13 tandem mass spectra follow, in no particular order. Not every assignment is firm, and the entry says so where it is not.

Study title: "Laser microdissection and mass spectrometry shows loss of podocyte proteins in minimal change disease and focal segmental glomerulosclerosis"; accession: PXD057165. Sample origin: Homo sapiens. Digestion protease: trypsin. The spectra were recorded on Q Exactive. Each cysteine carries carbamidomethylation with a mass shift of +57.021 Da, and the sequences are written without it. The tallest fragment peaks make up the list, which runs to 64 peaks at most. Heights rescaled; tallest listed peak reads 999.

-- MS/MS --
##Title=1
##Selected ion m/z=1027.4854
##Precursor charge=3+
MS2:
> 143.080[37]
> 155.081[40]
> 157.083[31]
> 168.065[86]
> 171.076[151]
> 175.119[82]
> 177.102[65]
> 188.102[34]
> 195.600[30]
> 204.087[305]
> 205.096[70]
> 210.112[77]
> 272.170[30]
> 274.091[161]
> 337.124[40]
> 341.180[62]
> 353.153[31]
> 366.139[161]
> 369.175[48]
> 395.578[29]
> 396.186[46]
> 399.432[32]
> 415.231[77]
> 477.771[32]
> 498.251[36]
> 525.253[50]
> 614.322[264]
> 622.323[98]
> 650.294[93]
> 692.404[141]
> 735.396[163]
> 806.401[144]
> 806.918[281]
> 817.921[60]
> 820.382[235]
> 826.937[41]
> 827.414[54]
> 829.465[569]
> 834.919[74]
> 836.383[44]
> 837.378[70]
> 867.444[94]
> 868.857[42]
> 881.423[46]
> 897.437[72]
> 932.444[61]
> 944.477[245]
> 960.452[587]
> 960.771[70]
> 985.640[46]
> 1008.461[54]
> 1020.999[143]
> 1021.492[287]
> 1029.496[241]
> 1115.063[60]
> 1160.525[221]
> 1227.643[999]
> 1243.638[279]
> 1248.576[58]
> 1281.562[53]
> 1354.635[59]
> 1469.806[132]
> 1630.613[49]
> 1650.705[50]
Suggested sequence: GFP[+15.9949]GPP[+15.9949]GP[+15.9949]DGLPGSMGP[+15.9949]P[+15.9949]GTPSVDHGFLVTR
Posterior probability: 0.25
Competing matches: GFP[+15.9949]GP[+15.9949]P[+15.9949]GPDGLPGSMGP[+15.9949]P[+15.9949]GTPSVDHGFLVTR (prob. 0.05)
Peaks accounted for (best match): 143.080 (internal P[+15.9949]G-CO) | 155.081 (internal GP) | 171.076 (internal P[+15.9949]G) | 175.119 (y1) | 177.102 (a2) | 205.096 (b2) | 369.175 (internal P[+15.9949]GTP) | 415.231 (y7^2+) | 614.322 (y11^2+) | 692.404 (y6) | 806.401 (y15^2+) | 829.465 (y7) | 834.919 (y16^2+) | 944.477 (y8) | 1020.999 (y20^2+) | 1021.492 (precursor-H2O^3+) | 1227.643 (y11) | 1248.576 (y25^2+) | 1281.562 (b14)

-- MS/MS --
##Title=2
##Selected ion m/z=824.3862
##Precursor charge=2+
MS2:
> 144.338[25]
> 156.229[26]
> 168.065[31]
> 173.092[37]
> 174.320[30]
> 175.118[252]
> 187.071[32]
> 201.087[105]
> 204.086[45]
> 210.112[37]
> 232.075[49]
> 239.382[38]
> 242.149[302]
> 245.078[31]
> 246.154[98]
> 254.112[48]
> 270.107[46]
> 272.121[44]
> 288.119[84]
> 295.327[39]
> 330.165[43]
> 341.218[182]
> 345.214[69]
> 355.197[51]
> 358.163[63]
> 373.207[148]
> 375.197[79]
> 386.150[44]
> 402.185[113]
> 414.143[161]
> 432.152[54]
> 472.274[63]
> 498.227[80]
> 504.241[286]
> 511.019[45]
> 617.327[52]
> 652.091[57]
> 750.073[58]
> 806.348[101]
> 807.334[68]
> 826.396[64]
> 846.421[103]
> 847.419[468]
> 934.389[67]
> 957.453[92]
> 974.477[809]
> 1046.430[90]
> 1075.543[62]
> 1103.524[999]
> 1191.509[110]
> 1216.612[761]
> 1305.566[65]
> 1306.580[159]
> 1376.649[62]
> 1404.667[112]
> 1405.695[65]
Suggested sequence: EAACLQ[+0.9840]QTQIEEAR
Posterior probability: 0.98
Mods: deamidation on Q6 | Calculated monoisotopic mass: 1646.7570 Da | Bonds covered: 11 of 13 | Organism: Homo sapiens | Residues whose order the peaks leave open: E1-A2, T8-Q9
Peaks accounted for: 173.092 (a2) | 175.118 (y1) | 201.087 (b2) | 232.075 (internal AC) | 242.149 (internal QI) | 246.154 (y2) | 254.112 (b3-H2O) | 272.121 (b3) | 375.197 (y3) | 414.143 (b4-H2O) | 432.152 (b4) | 504.241 (y4) | 617.327 (y5) | 846.421 (y7) | 957.453 (y8-NH3) | 974.477 (y8) | 1103.524 (y9) | 1216.612 (y10) | 1376.649 (y11)

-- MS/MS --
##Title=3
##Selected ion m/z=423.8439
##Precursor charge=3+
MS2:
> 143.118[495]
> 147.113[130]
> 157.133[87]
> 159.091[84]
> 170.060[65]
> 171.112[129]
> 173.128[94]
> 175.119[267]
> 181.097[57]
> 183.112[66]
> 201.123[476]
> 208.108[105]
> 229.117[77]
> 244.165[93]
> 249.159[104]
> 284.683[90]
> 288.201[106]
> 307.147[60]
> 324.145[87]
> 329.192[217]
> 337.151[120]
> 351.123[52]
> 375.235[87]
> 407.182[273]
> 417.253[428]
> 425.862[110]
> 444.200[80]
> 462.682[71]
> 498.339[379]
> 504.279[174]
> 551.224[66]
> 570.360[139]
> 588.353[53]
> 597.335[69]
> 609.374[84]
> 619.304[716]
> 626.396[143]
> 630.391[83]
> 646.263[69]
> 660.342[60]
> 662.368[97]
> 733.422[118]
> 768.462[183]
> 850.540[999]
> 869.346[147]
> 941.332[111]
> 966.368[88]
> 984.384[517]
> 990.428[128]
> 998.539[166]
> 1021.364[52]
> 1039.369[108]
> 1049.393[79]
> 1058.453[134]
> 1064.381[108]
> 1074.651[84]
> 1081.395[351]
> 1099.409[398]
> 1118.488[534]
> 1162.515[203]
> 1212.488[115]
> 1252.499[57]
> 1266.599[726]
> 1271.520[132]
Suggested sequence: no reliable match

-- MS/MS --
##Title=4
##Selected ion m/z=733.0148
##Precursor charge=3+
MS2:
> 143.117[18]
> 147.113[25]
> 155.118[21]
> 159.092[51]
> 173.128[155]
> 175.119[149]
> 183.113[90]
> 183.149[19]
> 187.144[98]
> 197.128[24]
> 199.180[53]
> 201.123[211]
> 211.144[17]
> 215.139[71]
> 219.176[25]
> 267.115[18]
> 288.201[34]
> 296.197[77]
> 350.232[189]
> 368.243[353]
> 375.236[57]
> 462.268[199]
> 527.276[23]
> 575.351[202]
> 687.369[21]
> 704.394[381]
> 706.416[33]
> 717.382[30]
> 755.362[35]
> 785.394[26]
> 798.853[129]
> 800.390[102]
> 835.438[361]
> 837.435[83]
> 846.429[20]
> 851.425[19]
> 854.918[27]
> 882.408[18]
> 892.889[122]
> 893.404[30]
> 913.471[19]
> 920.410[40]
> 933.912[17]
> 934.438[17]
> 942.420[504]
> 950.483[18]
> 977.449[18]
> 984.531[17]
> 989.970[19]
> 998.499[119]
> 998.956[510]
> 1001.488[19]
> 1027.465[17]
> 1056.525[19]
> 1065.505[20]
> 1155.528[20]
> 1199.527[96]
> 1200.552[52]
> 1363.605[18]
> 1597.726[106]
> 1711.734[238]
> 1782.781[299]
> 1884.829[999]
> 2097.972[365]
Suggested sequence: VTITADESTSTAYMELSSLR plus a sodium ion in place of a proton (+21.982 Da), site not determined
Posterior probability: 0.90
Organism: Homo sapiens
Peaks accounted for: 173.128 (a2) | 175.119 (y1) | 183.113 (b2-H2O) | 187.144 (internal TI-CO) | 197.128 (internal TI-H2O) | 201.123 (b2) | 215.139 (internal TI) | 288.201 (y2) | 296.197 (b3-H2O) | 375.236 (y3) | 462.268 (y4) | 575.351 (y5) | 687.369 (y6-NH3) | 704.394 (y6) | 835.438 (y7) | 933.912 (y17-NH3^2+) | 942.420 (y17^2+) | 998.499 (y8) | 998.956 (y18^2+) | 1027.465 (b10) | 1711.734 (y15) | 1782.781 (y16) | 2097.972 (y19)

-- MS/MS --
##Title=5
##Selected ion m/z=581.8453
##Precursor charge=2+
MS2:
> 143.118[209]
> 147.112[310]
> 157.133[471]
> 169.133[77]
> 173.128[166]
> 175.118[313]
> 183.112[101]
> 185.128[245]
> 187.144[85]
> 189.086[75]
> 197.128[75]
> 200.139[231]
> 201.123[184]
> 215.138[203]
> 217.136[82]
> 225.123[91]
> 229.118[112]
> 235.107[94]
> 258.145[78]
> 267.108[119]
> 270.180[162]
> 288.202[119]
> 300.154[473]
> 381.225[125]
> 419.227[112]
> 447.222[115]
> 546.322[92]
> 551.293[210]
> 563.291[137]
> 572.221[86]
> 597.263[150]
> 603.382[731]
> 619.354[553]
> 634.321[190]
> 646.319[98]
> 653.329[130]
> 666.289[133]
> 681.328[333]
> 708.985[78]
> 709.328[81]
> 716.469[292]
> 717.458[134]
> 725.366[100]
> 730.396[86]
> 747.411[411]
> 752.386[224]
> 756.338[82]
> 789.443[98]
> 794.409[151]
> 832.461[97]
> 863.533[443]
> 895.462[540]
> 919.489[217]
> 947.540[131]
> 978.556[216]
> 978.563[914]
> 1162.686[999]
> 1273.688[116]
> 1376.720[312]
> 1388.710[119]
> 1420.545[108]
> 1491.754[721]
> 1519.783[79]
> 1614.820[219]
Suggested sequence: ALDFIASK[+14.0157]GVK
Posterior probability: 0.80
Competing matches: ALDFIASKGVK[+14.0157] (prob. 0.05)
Peaks accounted for (best match): 147.112 (y1) | 157.133 (a2) | 185.128 (b2) | 300.154 (b3) | 419.227 (a4) | 447.222 (b4) | 546.322 (y10^2+) | 603.382 (y6) | 716.469 (y7) | 863.533 (y8) | 978.563 (y9) | 1162.686 (precursor)

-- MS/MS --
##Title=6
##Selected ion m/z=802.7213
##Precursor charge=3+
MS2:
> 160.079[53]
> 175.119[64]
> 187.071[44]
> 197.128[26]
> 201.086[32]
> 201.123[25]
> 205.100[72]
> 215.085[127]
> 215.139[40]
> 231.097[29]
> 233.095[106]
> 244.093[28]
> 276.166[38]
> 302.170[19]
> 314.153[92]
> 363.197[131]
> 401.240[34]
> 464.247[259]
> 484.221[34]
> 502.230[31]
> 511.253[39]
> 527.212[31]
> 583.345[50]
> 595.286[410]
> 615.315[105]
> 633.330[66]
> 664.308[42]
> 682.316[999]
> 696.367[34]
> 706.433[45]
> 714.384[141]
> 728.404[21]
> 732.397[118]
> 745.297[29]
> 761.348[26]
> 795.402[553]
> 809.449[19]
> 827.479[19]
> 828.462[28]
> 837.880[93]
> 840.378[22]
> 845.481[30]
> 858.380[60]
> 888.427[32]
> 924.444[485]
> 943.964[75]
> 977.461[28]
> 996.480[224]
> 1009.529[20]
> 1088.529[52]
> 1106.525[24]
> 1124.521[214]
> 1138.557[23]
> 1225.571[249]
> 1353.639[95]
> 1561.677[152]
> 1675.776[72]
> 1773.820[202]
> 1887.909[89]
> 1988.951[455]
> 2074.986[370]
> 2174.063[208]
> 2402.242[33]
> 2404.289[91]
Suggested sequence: MTVSTLVLGEGATEAEISMTSTR, carrying a sodium ion in place of a proton (+21.982 Da) at an undetermined site
Posterior probability: 0.90
Organism: Homo sapiens
Peaks accounted for: 175.119 (y1) | 197.128 (internal TL-H2O) | 201.086 (internal EA) | 201.123 (internal TV) | 205.100 (a2) | 215.085 (b2-H2O) | 215.139 (internal TL) | 231.097 (internal TE) | 233.095 (b2) | 276.166 (y2) | 302.170 (internal STL) | 314.153 (b3-H2O) | 363.197 (y3) | 401.240 (internal VSTL) | 464.247 (y4) | 502.230 (b5-H2O) | 595.286 (y5) | 615.315 (b6-H2O) | 633.330 (b6) | 664.308 (y6-H2O) | 682.316 (y6) | 714.384 (b7-H2O) | 732.397 (b7) | 795.402 (y7) | 827.479 (b8-H2O) | 837.880 (y16^2+) | 845.481 (b8) | 924.444 (y8) | 943.964 (y18^2+) | 977.461 (y9-H2O) | 1106.525 (y10-H2O) | 1124.521 (y10) | 1225.571 (y11) | 1353.639 (y13) | 1561.677 (y15) | 1773.820 (y17) | 2074.986 (y20) | 2174.063 (y21)

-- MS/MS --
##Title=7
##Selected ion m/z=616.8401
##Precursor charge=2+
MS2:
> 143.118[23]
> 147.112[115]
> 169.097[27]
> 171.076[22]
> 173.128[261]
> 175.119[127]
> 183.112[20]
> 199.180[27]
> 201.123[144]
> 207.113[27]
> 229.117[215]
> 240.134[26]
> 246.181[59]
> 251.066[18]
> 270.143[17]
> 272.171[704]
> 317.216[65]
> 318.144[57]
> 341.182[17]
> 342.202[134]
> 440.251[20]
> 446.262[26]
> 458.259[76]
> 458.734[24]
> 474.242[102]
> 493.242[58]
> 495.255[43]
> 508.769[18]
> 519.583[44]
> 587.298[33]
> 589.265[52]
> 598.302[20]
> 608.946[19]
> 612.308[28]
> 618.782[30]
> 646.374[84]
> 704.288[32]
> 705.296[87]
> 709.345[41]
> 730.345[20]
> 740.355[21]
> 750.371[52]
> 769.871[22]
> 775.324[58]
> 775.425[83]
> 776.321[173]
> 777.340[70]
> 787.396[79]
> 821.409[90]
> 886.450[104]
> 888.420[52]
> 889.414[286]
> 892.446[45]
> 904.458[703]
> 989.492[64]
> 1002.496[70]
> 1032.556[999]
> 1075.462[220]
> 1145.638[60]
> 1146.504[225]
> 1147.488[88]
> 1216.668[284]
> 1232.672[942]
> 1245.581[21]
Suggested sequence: SLKEESVE[+14.0157]AVK
Posterior probability: 0.65
Peaks accounted for: 147.112 (y1) | 173.128 (a2) | 183.112 (b2-H2O) | 201.123 (b2) | 246.181 (y2) | 317.216 (y3) | 440.251 (b4-H2O) | 458.259 (b4) | 458.734 (b8^2+) | 587.298 (b5) | 646.374 (y6) | 775.425 (y7) | 886.450 (y8-H2O) | 904.458 (y8) | 1032.556 (y9) | 1145.638 (y10) | 1232.672 (precursor)

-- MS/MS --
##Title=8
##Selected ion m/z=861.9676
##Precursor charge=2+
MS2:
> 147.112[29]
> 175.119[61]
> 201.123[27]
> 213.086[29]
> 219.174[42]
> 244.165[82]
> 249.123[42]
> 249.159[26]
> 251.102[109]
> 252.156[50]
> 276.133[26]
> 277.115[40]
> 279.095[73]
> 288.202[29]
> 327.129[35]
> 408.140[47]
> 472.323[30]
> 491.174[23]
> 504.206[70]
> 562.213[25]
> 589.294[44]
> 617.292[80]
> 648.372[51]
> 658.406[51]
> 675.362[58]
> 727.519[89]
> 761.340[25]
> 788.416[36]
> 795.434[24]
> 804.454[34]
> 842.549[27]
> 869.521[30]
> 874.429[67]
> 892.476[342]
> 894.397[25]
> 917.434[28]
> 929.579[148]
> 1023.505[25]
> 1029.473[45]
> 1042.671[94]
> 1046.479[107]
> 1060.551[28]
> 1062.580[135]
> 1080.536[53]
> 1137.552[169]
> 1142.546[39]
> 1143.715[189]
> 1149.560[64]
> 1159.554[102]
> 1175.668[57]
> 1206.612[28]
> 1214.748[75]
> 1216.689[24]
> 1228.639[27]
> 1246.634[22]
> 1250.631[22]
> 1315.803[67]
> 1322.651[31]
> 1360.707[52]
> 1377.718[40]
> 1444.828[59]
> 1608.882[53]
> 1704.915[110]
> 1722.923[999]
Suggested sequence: DYETATLSDIK[+14.0157]ALIR
Posterior probability: 0.85
Mods: methylation on K11 | Calculated monoisotopic mass: 1721.9200 Da | Bonds covered: 13 of 14 | Organism: Homo sapiens | Residues whose order the peaks leave open: I10-K11
Peaks accounted for: 175.119 (y1) | 251.102 (a2) | 279.095 (b2) | 288.202 (y2) | 408.140 (b3) | 472.323 (y4) | 491.174 (b4-H2O) | 562.213 (b5-H2O) | 617.292 (b11-H2O^2+) | 658.406 (y12^2+) | 727.519 (y6) | 795.434 (y14-H2O^2+) | 804.454 (y14^2+) | 842.549 (y7) | 929.579 (y8) | 1042.671 (y9) | 1143.715 (y10) | 1214.748 (y11) | 1315.803 (y12) | 1322.651 (b12) | 1444.828 (y13) | 1722.923 (precursor)

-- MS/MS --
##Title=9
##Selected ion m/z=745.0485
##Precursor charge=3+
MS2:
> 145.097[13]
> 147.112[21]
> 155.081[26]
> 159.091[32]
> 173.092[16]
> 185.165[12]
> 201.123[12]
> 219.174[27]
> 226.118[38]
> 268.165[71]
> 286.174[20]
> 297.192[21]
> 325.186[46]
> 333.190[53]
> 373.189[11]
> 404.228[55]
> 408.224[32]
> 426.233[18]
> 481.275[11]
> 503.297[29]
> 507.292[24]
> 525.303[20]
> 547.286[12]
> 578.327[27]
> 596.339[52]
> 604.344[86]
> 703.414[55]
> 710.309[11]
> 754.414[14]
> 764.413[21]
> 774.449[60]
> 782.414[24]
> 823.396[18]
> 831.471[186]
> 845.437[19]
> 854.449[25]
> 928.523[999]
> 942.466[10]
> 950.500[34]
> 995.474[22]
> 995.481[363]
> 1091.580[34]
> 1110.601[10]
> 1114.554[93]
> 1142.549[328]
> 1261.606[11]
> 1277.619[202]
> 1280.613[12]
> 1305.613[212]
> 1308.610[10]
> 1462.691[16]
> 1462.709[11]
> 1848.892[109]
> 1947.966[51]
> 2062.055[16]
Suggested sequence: ATLVCLISDFYPGAVTVAWK with a sodium ion in place of a proton (+21.982 Da) (unlocalised)
Posterior probability: 0.90
Peaks accounted for: 145.097 (a2) | 147.112 (y1) | 155.081 (b2-H2O) | 159.091 (imm W) | 173.092 (b2) | 201.123 (internal IS) | 226.118 (internal PGA) | 268.165 (b3-H2O) | 286.174 (b3) | 325.186 (internal PGAV) | 333.190 (y2) | 373.189 (internal LVC) | 404.228 (y3) | 426.233 (internal PGAVT) | 503.297 (y4) | 525.303 (internal PGAVTV) | 604.344 (y5) | 703.414 (y6) | 774.449 (y7) | 831.471 (y8) | 928.523 (y9) | 995.481 (b9) | 1091.580 (y10) | 1114.554 (a10) | 1142.549 (b10) | 1277.619 (a11) | 1305.613 (b11) | 1462.691 (y13) | 1848.892 (y16) | 1947.966 (y17)

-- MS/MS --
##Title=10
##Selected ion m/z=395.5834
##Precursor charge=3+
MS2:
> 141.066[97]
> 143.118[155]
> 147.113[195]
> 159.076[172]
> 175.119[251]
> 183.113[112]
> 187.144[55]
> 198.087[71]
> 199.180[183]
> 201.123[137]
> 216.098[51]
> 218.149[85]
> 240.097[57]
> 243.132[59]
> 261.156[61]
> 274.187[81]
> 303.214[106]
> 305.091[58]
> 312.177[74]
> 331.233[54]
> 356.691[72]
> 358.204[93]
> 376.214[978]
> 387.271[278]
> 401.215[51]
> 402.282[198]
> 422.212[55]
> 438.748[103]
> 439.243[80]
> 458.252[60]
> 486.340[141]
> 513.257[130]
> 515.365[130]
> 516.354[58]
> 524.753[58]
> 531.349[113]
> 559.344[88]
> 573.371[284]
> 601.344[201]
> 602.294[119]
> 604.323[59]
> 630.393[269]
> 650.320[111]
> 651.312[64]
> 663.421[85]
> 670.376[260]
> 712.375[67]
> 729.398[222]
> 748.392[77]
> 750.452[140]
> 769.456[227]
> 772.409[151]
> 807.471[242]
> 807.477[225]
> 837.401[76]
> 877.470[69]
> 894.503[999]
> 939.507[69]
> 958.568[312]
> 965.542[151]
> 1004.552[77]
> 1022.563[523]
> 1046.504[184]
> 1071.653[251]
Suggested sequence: LIK[+14.0157]EGDIVKR
Posterior probability: 0.70
Competing matches: LIKE[+14.0157]GDIVKR (prob. 0.15)
Organism: Homo sapiens
Peaks accounted for (best match): 175.119 (y1) | 199.180 (a2) | 303.214 (y2) | 402.282 (y3) | 515.365 (y4) | 630.393 (y5) | 670.376 (b6) | 958.568 (y8) | 1071.653 (y9)

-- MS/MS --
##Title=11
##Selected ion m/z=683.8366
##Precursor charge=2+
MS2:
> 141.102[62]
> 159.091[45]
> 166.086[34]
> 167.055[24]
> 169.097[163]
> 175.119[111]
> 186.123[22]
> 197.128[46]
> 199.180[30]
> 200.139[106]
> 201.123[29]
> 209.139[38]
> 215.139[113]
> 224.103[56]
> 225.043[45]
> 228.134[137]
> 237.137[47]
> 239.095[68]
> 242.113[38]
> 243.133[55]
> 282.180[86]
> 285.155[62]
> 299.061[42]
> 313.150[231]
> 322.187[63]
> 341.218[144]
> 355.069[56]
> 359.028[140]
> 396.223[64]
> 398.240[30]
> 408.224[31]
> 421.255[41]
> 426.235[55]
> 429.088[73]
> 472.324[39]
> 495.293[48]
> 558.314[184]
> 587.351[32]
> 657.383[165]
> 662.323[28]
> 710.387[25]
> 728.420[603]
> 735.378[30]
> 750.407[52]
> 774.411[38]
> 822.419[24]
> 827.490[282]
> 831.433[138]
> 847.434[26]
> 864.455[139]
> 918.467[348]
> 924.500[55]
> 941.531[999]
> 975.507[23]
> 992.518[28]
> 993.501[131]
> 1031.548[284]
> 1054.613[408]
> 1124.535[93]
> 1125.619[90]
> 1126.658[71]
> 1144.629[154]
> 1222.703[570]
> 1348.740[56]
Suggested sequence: EIMENYN[+0.9840]IALR
Posterior probability: 0.90
Mods: deamidation on N7 | Calculated monoisotopic mass: 1365.6599 Da | Bonds covered: 7 of 10 | Residues whose order the peaks leave open: E1-I2, I8-L10
Peaks accounted for: 175.119 (y1) | 215.139 (a2) | 243.133 (b2) | 472.324 (y4) | 587.351 (y5) | 750.407 (y6) | 847.434 (y7-NH3) | 864.455 (y7) | 993.501 (y8) | 1124.535 (y9)

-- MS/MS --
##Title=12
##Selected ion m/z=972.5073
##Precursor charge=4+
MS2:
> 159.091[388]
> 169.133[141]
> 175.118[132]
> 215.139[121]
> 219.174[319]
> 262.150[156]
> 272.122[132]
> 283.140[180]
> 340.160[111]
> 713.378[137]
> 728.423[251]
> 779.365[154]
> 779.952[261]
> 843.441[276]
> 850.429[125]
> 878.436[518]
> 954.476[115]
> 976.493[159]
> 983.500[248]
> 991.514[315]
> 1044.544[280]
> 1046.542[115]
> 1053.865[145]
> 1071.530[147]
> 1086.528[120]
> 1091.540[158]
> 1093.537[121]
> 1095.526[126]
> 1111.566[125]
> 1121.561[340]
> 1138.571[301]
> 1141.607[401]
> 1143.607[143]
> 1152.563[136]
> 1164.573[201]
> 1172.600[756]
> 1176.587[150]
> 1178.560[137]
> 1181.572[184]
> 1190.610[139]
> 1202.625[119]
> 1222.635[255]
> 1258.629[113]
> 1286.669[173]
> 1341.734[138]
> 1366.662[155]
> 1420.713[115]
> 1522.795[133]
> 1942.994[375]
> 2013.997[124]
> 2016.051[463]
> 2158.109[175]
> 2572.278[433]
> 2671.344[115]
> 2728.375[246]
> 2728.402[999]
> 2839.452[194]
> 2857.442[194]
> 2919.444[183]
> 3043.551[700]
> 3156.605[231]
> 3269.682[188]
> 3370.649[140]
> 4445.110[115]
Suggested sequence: TSTASGLLLWQGVEVGEAGQGKDFISLGLQDGHLVFR as its M+1 isotope
Posterior probability: 0.75
Competing matches: TSTASGLLLWQ[+0.9840]GVEVGEAGQGKDFISLGLQDGHLVFR (prob. 0.10)
Organism: Homo sapiens
Peaks accounted for (best match): 159.091 (imm W) | 175.118 (y1) | 272.122 (b3-H2O) | 713.378 (b8-H2O) | 728.423 (y6) | 843.441 (y7) | 850.429 (y15-NH3^2+) | 954.476 (y8-NH3) | 1141.607 (y10) | 1172.600 (y22^2+) | 1286.669 (y24^2+) | 1341.734 (y12) | 2158.109 (y20) | 2572.278 (y24) | 2671.344 (y25) | 2728.375 (b27-NH3) | 2728.402 (y26) | 2839.452 (y27-NH3) | 3043.551 (b30)

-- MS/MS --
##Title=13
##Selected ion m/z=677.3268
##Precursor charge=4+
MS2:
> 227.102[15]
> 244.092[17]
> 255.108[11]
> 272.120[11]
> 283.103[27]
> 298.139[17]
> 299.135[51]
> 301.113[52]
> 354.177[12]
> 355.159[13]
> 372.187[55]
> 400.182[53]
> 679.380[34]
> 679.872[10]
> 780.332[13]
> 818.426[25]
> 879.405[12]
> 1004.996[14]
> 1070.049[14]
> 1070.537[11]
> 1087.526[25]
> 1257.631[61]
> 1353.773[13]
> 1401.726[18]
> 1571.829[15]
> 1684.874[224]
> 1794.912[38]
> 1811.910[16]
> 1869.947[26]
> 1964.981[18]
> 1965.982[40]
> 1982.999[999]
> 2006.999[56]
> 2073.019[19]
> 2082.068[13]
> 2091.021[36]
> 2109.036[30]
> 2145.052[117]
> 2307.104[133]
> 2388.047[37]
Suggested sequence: unassigned